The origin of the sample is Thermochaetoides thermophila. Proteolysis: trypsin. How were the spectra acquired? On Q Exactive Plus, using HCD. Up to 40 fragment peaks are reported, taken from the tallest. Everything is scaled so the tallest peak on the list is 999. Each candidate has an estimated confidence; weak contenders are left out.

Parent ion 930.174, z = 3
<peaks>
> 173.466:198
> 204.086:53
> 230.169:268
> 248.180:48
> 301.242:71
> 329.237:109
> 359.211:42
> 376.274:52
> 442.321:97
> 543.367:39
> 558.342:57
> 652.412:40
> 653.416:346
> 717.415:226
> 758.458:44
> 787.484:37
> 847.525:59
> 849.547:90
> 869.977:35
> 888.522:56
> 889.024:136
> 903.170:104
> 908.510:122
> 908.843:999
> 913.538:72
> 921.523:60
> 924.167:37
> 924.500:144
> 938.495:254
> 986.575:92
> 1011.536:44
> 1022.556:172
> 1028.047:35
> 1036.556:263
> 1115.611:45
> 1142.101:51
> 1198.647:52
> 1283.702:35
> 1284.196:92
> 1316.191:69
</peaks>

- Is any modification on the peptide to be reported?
  Yes. On the peptide: a TMT 6/10/11-plex tag on the N-terminus, carbamidomethylation on C11, a TMT 6/10/11-plex tag on K12, oxidation on M17 and a TMT 6/10/11-plex tag on K18.

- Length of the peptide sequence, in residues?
  It has 18 residues.

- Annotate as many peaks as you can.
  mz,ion
376.274,y1 +K(tmt)
717.415,y4 +PPM(ox)
359.211,y4^2
913.538,y6 +PV
329.237,b1 +(tmt)-V
442.321,b2 +I
543.367,b3 +T
758.458,b5 +NT
986.575,b7 +LD
1115.611,b8 +E
938.495,b12^2
1036.556,b14^2 +PV
653.416,y4-CH4SO
1028.047,b14-NH3^2
301.242,a1
908.843,parent-CH4SO^3
924.167,parent-H2O^3
924.500,parent-NH3^3
230.169,cleaved tag

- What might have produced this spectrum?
    (tmt)-VITNTLDENEC(cam)K(tmt)PVPPM(ox)K(tmt) (99%)

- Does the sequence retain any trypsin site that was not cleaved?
  Zero.

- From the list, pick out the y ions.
  y1, y4 and y6.

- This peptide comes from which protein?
  Succinate dehydrogenase [ubiquinone] flavoprotein subunit, mitochondrial (CTHT_0057970, G0SCP6, Chaetomium thermophilum), residues 629 to 646.